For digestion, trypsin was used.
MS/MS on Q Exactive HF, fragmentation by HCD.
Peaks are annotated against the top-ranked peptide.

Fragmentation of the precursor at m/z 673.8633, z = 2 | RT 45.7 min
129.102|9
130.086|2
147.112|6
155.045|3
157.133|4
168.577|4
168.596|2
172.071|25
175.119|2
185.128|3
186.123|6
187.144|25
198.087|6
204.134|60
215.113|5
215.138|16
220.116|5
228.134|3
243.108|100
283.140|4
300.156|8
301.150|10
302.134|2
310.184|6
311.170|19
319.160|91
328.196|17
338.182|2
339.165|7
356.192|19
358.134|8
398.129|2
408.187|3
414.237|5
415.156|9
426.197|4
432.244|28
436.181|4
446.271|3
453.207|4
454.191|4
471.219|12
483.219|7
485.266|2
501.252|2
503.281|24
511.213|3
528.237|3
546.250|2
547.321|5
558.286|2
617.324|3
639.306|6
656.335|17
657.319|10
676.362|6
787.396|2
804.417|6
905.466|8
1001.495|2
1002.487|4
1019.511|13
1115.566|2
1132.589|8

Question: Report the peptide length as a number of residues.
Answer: Peptide length = 12 residues.

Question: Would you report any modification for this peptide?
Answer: The answer is no.

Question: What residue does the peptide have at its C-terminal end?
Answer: Arginine, R.

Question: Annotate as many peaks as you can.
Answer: a2 at 187.144 | b2 at 215.138 | y9 at 1019.511 | y10 at 1132.589 | y8 at 905.466 | y6 at 676.362 | y7 at 804.417 | y5 at 547.321 | y9-17 at 1002.487 | y4 at 446.271 | y1 at 175.119 | y10-17^2 at 558.286 | y9-18 at 1001.495 | y9-18^2 at 501.252 | y10-17 at 1115.566 | y7-17 at 787.396

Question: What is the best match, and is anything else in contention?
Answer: TLLNTQETGLTR
Posterior probability: 0.90
Close rivals: none

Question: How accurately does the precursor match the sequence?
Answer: The error is -6.0 ppm relative to the theoretical m/z of 673.8673.

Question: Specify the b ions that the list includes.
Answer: b2.